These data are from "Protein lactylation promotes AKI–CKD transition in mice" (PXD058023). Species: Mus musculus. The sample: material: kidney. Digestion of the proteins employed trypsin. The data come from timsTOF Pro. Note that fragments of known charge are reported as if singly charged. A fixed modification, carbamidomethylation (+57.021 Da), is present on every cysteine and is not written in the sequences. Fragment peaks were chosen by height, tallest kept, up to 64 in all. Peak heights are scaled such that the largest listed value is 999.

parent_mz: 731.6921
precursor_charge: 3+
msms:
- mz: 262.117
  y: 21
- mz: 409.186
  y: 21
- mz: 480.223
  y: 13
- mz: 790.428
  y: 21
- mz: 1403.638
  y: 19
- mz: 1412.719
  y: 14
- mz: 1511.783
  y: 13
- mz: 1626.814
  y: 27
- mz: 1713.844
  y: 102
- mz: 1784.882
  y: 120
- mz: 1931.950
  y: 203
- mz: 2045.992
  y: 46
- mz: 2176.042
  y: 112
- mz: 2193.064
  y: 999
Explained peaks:
m/z 262.117: b2
m/z 409.186: b3
m/z 480.223: b4
m/z 790.428: y7
m/z 1403.638: b12
m/z 1412.719: y12
m/z 1511.783: y13
m/z 1626.814: y14
m/z 1713.844: y15
m/z 1784.882: y16
m/z 1931.950: y17
m/z 2045.992: y18
m/z 2193.064: prec
Best candidate: FNFASDVIDHWASVEK(+72.02)AGK - weak, 40%